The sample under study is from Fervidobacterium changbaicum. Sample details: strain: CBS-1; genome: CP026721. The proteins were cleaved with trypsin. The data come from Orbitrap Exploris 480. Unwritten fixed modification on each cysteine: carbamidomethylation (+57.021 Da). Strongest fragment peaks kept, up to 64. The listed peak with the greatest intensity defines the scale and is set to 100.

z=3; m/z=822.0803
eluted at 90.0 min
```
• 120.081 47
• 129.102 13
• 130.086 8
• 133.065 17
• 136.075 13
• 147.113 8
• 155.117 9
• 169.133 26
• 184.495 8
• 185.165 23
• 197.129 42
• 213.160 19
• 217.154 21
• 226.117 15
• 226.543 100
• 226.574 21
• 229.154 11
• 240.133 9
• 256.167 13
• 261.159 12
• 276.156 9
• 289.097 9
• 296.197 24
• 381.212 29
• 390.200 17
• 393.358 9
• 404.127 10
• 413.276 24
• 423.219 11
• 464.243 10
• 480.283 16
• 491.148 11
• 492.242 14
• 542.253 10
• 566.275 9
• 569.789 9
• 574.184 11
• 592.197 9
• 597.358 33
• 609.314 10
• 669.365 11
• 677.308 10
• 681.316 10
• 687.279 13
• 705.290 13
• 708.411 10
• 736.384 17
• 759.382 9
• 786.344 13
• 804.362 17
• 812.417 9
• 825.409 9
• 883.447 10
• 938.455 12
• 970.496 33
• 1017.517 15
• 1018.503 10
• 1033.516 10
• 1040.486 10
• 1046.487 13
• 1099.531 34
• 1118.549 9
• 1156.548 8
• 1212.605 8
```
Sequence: VLDEHSKELSNLESFEALFEK
Confidence in the match: confident
Modified residues: none
Mass error: +0.9 ppm
Intensity explained: 29%
Backbone bonds with an ion: 12 of 20
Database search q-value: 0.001
Precursor neutral mass: 2463.219 Da
Residues whose order the peaks leave open: V1-L2, D3-S6, K7-E8, L9-S10, E16-L18
Explained peaks:
* 120.081 = immonium F
* 129.102 = y1-H2O
* 130.086 = y1-NH3
* 147.113 = y1
* 185.165 = a2
* 213.160 = b2
* 276.156 = y2
* 390.200 = int. LFE
* 423.219 = y3
* 569.789 = b10²⁺
* 681.316 = b6
* 736.384 = y6
* 883.447 = y7
* 938.455 = b8
* 970.496 = y8
* 1033.516 = b9-H2O
* 1099.531 = y9
* 1212.605 = y10